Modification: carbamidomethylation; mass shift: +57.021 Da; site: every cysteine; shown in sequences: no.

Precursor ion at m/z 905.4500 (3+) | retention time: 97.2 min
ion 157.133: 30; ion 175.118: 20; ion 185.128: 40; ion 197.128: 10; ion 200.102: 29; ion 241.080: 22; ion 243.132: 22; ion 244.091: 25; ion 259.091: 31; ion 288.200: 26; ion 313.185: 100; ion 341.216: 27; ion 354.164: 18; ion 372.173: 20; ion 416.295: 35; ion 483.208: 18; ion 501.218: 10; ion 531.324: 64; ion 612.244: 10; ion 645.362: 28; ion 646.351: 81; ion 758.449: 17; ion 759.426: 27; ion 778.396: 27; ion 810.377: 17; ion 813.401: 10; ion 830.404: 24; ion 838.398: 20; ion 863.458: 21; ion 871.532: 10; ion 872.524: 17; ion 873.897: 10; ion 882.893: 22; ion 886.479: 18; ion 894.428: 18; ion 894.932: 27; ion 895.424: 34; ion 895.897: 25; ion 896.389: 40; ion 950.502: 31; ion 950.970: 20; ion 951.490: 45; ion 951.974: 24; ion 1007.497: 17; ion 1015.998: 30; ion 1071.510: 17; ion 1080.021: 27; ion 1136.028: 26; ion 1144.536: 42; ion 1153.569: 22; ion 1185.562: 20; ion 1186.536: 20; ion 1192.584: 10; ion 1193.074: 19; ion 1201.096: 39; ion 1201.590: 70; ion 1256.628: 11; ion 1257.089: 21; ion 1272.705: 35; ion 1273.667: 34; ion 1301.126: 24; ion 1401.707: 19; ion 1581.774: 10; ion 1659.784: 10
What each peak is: {"416.295": "y3", "531.324": "y4", "646.351": "y5", "759.426": "y6", "872.524": "y7", "1273.667": "y11", "1401.707": "y12", "830.404": "y14++", "894.932": "y15++", "951.490": "y16++", "1015.998": "y17++", "1201.590": "y20++", "1301.126": "y22++", "185.128": "b2", "313.185": "b3", "813.401": "b7", "1256.628": "y11-NH3", "1007.497": "y17-NH3++", "1071.510": "y18-H2O++", "1136.028": "y19-H2O++", "1192.584": "y20-H2O++", "1193.074": "y20-NH3++", "1257.089": "y21-NH3++", "157.133": "a2", "200.102": "int AQ", "241.080": "int EE-H2O", "243.132": "int LE", "259.091": "int EE", "354.164": "int LEE-H2O", "372.173": "int LEE", "501.218": "int LEEE"}
Putative peptide: IAQLEEELEEEQGNTELIN(+0.98)DRLK
Match confidence: probable, 85%
Competing matches: IAQLEEELEEEQGN(+0.98)TELINDRLK (unlikely, 10%)
Positional isomers that this scan does not fully resolve.
Modifications: deamidation on N19; Calculated monoisotopic mass: 2713.3294 Da; Explained intensity: 56%; Organism: Homo sapiens; Observed mass: 2713.328 Da

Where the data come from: Sample source (organism): Homo sapiens. Sample conditions: material: monocyte culture supernatant (secretome); method: SDS-PAGE in-gel digest, nanoLC-MS/MS Q Exactive HCD, label-free. The peptides result from digestion with trypsin. The fragments were produced by HCD.